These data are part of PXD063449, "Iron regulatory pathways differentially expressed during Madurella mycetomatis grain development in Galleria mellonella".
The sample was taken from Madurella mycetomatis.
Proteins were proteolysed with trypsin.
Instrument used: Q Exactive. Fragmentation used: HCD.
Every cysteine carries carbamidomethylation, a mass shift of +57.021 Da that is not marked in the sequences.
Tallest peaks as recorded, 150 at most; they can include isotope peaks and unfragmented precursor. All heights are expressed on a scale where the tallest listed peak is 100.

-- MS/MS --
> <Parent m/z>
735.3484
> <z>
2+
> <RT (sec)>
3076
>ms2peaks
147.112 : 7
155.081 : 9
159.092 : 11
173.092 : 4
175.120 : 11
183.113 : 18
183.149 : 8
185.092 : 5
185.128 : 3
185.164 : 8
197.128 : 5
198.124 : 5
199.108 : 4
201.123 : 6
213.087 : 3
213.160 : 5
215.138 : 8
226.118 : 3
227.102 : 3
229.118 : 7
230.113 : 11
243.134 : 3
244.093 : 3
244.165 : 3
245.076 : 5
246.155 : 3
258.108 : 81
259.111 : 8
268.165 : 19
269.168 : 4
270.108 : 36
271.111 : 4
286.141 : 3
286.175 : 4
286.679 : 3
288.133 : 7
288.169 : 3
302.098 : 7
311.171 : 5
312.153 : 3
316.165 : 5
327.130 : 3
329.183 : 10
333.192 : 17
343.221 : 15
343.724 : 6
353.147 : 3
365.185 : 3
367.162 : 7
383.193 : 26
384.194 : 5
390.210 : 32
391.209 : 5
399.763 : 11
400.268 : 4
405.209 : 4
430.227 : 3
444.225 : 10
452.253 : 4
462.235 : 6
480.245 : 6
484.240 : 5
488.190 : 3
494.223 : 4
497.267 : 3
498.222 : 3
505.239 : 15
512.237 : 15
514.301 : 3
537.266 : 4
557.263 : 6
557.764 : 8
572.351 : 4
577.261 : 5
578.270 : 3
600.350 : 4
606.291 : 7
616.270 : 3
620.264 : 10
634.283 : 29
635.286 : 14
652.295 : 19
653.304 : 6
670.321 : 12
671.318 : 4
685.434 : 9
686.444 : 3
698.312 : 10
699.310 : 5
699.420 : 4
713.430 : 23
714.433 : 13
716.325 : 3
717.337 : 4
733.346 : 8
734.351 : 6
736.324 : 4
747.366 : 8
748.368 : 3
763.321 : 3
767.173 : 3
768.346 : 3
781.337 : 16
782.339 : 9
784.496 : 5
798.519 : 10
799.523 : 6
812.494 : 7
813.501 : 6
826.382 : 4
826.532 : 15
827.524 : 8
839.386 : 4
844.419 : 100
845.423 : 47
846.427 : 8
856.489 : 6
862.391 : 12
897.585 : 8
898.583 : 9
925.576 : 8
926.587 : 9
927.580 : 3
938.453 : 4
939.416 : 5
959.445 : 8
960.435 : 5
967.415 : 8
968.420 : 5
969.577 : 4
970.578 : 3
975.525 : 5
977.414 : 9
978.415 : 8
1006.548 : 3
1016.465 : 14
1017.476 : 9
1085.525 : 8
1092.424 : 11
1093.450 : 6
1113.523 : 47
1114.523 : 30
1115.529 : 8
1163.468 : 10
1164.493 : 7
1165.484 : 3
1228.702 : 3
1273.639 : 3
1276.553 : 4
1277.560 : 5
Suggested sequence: GAEVPGDPLGDEWK
Posterior probability: 99%
PTMs: none | Molecular formula: C65H96N16O23 | Calculated monoisotopic mass: 1468.6834 Da | Error: -0.8 ppm | Backbone bonds with an ion: 11 of 13 | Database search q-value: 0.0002 | Cleavage: one end was not made by the enzyme
Fragment matches:
m/z 147.112: y1
m/z 333.192: y2
m/z 462.235: y3
m/z 577.261: y4
m/z 634.283: y5
m/z 747.366: y6
m/z 844.419: y7
m/z 959.445: y8
m/z 1016.465: y9
m/z 1113.523: y10
m/z 557.263: y10^2
m/z 258.108: b3
m/z 316.165: y2-NH3
m/z 444.225: y3-H2O
m/z 616.270: y5-H2O
m/z 230.113: a3
m/z 268.165: PLG internal
m/z 270.108: PGD internal
m/z 286.141: LGD internal
m/z 302.098: GDE internal
m/z 367.162: PGDP internal
m/z 383.193: EVPG internal
m/z 480.245: PGDPL internal
m/z 512.237: PLGDE internal
m/z 537.266: PGDPLG internal
m/z 698.312: PLGDEW internal
m/z 159.092: immonium W
m/z 259.111: b3 13C
m/z 269.168: PLG internal 13C
m/z 271.111: PGD internal 13C
m/z 384.194: EVPG internal 13C
m/z 557.764: y10^2 13C
m/z 578.270: y4 13C
m/z 635.286: y5 13C
m/z 699.310: PLGDEW internal 13C
m/z 748.368: y6 13C
m/z 845.423: y7 13C
m/z 846.427: y7 13C2
m/z 1017.476: y9 13C
m/z 1114.523: y10 13C
m/z 1115.529: y10 13C2